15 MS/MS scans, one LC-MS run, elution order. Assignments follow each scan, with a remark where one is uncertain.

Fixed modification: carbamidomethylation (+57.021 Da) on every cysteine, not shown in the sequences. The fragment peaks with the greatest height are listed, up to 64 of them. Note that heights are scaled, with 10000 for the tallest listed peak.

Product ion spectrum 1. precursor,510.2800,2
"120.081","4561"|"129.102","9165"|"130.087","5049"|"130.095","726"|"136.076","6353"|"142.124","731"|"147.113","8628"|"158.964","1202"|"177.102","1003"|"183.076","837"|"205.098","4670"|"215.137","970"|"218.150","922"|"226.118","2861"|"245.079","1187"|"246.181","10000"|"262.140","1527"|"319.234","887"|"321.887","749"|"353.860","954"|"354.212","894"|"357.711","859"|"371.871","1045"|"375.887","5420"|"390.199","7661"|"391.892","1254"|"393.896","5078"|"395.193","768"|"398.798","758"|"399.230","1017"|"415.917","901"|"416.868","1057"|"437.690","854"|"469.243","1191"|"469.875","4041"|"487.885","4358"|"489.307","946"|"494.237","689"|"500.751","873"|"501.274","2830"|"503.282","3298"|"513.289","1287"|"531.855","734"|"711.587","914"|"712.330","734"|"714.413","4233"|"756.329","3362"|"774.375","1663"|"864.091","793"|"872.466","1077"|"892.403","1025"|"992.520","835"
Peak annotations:
120.081,imm(F)
129.102,y1-H2O
130.087,y1-NH3
147.113,y1
177.102,a2
205.098,b2
246.181,y2
354.212,PQK internal
357.711,y6++
399.230,y7-H2O++
469.243,PQKD internal
489.307,y4
501.274,precursor-H2O++
714.413,y6
774.375,b7
Peptide call: FGTPQKDVK
Confidence: 0.80
Other candidates: none in contention

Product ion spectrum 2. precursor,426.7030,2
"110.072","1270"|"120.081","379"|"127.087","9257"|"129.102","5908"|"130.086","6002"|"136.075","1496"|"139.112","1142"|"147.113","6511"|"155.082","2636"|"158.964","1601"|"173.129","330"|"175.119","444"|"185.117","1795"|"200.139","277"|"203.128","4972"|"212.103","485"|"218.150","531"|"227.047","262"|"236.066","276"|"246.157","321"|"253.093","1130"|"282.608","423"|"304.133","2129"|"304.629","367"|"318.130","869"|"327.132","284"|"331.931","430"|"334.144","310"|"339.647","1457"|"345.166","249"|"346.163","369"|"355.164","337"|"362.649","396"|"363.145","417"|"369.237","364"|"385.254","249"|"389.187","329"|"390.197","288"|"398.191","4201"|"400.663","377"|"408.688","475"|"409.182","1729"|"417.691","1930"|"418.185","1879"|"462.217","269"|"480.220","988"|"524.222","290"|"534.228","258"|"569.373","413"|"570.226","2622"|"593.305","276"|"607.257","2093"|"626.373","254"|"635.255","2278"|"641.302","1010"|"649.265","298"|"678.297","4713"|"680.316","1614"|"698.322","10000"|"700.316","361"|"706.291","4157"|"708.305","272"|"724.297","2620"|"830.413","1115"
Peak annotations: no ion series assigned
Peptide call: not identified

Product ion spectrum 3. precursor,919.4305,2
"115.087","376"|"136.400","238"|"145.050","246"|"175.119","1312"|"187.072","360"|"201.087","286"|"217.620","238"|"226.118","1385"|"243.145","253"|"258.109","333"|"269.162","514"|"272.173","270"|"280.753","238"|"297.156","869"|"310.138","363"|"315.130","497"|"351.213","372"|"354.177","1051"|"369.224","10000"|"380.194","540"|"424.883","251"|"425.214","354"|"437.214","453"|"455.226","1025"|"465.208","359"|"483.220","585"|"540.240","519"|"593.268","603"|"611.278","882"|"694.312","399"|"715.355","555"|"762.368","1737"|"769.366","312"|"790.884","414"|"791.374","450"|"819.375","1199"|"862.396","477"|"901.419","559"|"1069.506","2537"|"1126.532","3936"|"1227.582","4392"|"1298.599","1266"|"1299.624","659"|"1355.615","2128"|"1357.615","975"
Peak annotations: no ion series assigned
Peptide call: not identified

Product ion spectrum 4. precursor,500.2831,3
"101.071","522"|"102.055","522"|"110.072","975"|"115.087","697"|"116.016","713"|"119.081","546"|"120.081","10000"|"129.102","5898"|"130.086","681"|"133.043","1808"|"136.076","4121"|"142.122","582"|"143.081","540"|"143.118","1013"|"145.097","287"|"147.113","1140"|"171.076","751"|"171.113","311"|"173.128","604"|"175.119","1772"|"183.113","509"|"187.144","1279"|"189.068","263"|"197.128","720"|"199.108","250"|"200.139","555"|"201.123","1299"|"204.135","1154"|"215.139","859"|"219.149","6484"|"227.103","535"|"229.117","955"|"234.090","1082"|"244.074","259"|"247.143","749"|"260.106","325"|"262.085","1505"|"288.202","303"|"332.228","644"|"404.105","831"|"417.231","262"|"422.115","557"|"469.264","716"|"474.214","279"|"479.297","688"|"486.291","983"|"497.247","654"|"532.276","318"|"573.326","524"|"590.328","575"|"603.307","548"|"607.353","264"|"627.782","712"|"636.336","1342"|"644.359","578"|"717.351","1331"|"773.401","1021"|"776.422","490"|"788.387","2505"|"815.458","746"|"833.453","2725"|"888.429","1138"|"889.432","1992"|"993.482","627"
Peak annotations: no ion series assigned
Peptide call: no confident match

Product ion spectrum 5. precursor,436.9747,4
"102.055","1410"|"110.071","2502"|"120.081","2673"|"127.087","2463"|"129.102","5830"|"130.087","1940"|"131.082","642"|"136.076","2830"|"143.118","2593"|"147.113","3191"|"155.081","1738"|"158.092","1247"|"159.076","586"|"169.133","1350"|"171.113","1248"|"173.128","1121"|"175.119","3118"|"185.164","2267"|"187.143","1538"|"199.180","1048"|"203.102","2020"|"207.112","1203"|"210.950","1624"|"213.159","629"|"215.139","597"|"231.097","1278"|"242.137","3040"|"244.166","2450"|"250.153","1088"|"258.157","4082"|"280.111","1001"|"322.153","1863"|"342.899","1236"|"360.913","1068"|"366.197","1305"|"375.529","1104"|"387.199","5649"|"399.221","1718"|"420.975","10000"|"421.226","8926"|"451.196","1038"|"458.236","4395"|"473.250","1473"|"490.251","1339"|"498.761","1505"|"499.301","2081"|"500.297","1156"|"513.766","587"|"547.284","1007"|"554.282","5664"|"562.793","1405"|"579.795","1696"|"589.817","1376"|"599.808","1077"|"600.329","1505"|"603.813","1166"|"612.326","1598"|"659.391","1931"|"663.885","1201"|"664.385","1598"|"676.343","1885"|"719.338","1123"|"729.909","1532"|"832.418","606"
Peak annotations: no ion series assigned
Peptide call: not identified

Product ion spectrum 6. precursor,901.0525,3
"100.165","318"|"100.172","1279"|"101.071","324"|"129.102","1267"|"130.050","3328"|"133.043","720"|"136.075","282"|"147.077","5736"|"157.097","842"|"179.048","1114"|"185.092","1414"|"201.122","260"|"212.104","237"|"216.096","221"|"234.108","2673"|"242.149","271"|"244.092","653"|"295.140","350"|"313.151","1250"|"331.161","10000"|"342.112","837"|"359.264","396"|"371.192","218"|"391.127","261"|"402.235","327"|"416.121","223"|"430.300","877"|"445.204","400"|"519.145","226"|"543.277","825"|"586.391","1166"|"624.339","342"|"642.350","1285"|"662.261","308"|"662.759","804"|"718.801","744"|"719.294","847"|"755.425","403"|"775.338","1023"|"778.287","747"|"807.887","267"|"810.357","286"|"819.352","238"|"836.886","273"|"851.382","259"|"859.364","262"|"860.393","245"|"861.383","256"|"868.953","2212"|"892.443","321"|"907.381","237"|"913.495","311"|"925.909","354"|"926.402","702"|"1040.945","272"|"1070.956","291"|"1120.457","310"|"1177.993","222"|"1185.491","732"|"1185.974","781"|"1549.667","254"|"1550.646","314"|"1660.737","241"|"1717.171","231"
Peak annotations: no ion series assigned
Peptide call: unknown

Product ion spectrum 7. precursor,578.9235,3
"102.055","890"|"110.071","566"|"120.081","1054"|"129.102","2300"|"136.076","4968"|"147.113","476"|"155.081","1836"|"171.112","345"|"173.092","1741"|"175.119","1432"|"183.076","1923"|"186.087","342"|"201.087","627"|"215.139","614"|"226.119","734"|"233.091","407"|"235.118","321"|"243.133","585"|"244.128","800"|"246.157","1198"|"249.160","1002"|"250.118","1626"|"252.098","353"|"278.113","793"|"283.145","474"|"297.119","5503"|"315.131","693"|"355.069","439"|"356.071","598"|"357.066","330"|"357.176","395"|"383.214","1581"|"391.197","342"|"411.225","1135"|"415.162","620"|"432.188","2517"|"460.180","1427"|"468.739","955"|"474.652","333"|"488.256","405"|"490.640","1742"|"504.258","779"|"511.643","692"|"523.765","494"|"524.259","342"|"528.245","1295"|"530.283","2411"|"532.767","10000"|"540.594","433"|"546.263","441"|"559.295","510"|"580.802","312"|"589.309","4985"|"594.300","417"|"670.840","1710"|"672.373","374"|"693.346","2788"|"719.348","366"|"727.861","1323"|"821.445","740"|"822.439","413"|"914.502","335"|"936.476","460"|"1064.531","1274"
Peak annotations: no ion series assigned
Peptide call: unassigned

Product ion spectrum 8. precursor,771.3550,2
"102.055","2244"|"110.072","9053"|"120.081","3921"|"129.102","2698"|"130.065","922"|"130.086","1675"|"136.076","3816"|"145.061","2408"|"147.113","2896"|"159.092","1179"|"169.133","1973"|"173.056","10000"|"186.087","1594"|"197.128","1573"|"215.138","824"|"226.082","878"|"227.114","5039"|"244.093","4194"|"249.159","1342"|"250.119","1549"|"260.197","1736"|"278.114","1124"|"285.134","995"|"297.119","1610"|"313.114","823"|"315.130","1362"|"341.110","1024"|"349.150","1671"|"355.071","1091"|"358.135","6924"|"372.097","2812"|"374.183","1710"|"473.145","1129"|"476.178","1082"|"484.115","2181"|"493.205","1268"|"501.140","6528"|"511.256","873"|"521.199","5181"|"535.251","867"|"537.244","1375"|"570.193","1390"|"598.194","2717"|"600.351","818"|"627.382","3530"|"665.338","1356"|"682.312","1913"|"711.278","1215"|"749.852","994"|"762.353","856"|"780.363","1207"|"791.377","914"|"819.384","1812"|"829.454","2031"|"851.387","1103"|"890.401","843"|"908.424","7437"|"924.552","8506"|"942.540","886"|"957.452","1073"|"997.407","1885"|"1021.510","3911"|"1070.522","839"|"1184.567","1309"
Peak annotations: no ion series assigned
Peptide call: no confident match

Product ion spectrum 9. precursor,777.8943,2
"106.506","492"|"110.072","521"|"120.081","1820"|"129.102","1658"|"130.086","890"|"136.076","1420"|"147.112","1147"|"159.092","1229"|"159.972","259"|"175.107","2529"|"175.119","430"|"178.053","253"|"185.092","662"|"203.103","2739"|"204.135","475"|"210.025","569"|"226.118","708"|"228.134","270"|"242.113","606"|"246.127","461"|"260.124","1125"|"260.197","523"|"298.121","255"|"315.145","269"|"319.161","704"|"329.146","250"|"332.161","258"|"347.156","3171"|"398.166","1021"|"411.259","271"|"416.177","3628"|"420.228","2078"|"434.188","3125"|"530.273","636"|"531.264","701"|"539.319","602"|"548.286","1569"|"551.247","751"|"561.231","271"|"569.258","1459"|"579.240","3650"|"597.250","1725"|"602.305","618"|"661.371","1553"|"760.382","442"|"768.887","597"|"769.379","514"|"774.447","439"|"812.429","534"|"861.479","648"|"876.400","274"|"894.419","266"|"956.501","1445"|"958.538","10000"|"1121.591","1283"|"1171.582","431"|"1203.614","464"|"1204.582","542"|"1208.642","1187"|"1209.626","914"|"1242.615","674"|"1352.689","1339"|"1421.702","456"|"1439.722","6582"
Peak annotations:
120.081,imm(F)
129.102,y1-H2O
130.086,y1-NH3
147.112,y1
175.107,a2
185.092,b2-H2O
203.103,b2
204.135,y2
319.161,y3
768.887,precursor-H2O++
769.379,precursor-NH3++
1352.689,y12
Peptide call: TTSFCLKGEVLDGK
Confidence: 0.35
Other candidates: none in contention

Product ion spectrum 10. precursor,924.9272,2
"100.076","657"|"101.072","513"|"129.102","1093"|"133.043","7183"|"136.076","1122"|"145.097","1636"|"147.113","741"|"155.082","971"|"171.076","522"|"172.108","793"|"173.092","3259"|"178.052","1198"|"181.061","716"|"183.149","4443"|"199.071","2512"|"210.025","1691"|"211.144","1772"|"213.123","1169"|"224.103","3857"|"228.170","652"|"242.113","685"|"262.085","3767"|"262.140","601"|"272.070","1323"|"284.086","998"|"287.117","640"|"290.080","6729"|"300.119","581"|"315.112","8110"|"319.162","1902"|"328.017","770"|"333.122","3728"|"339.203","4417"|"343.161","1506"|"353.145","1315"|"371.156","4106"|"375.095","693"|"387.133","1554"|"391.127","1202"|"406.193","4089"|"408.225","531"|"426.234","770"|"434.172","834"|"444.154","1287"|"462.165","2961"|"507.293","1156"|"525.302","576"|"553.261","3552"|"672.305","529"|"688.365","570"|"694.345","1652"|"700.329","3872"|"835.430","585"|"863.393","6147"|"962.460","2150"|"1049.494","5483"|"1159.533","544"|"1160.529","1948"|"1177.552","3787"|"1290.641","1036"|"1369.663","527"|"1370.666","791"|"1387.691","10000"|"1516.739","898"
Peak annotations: no ion series assigned
Peptide call: no peptide assigned

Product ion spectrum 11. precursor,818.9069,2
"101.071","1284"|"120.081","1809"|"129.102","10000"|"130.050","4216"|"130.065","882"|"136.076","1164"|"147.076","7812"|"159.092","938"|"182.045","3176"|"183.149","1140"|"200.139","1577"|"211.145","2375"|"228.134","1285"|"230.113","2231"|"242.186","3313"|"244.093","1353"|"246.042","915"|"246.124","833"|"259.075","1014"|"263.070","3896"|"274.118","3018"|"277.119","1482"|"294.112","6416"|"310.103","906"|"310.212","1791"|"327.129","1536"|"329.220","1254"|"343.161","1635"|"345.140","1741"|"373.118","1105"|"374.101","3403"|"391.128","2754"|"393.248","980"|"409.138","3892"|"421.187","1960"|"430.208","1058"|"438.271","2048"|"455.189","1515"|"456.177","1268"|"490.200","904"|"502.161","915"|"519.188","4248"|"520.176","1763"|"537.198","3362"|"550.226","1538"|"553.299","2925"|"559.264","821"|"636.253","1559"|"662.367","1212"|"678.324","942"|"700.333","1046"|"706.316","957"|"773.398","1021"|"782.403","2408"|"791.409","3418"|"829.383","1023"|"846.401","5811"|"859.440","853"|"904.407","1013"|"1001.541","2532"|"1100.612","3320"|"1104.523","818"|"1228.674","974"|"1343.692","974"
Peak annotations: no ion series assigned
Peptide call: no reliable match

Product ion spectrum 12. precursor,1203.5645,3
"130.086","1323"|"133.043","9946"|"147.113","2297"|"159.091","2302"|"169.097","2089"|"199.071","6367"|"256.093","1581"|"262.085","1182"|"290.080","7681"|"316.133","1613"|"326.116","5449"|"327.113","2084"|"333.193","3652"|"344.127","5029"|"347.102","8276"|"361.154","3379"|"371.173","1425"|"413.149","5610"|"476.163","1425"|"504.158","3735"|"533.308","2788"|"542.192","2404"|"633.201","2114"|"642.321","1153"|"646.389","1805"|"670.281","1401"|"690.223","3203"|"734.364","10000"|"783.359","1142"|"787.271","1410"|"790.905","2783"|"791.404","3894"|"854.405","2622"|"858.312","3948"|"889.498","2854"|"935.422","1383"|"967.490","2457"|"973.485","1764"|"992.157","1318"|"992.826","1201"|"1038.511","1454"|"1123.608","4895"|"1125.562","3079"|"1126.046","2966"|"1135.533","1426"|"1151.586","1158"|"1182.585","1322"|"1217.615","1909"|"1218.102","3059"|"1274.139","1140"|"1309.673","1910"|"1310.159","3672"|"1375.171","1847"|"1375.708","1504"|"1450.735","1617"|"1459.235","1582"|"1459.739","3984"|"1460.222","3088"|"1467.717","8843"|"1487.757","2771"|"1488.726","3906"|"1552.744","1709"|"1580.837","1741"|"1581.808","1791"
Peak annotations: no ion series assigned
Peptide call: no confident match

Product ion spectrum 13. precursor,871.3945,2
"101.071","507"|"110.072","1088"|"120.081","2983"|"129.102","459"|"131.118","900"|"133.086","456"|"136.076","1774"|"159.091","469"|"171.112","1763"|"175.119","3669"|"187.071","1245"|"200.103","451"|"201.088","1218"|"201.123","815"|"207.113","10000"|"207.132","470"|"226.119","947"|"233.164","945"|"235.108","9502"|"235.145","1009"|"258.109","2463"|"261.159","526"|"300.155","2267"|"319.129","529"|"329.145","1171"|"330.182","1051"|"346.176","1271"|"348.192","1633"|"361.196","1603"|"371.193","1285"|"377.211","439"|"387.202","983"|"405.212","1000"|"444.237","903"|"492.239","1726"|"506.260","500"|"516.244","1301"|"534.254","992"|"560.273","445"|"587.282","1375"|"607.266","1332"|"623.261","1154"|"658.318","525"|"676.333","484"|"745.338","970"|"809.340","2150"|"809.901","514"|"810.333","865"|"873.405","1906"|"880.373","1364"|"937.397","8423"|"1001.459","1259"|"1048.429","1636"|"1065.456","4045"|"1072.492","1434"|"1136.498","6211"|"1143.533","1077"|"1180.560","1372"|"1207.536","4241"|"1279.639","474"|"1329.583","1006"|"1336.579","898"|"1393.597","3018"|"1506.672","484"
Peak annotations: no ion series assigned
Peptide call: not identified

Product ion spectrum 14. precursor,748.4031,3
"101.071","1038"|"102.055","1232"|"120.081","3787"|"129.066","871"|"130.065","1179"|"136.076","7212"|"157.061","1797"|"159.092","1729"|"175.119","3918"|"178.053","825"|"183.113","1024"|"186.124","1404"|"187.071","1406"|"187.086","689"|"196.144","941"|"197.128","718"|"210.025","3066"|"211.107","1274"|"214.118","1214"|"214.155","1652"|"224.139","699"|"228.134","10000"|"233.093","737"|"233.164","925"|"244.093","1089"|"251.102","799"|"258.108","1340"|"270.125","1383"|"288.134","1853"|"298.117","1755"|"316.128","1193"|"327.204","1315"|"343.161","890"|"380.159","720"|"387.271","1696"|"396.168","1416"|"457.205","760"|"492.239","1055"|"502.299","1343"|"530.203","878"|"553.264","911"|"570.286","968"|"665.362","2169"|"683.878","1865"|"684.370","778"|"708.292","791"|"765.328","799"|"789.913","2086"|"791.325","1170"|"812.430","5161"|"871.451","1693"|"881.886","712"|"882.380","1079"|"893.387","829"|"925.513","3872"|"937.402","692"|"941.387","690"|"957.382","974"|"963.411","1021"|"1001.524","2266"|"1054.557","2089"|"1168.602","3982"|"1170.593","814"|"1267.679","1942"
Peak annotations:
101.071,a1
120.081,imm(F)
136.076,imm(Y)
175.119,y1
214.155,a2
224.139,b2-H2O
502.299,b4
665.362,b5
683.878,y11++
789.913,y13++
871.451,y14++
1001.524,y16++
Peptide call: QIFLYPDLLYYLTPDGRR
Confidence: 0.70
Other candidates: none in contention

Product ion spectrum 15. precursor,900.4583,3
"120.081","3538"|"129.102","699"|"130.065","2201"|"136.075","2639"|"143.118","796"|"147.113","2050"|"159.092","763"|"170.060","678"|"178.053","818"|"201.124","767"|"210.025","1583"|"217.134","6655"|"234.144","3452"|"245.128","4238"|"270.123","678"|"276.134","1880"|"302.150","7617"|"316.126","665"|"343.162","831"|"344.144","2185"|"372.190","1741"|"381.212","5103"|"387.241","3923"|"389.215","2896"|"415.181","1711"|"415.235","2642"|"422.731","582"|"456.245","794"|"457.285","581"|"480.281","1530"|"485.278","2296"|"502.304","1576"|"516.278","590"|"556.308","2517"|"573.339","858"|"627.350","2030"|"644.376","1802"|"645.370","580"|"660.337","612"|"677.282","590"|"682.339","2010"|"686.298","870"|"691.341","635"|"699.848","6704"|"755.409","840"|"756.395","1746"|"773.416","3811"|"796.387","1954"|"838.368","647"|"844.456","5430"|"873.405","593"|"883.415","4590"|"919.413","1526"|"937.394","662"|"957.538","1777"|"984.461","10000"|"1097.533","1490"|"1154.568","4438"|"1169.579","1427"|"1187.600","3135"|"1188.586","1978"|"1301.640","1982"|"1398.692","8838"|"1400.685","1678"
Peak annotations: no ion series assigned
Peptide call: not identified

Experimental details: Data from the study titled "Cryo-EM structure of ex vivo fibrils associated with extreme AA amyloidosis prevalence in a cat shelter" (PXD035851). The sample was sourced from Felis catus. Experimental condition: strain: domestic short hair; material: kidney; health: AA amyloidosis with renal failure; setting: animal shelter. The sample was digested using trypsin. The mass spectrometer used was Q Exactive, with HCD as the fragmentation method.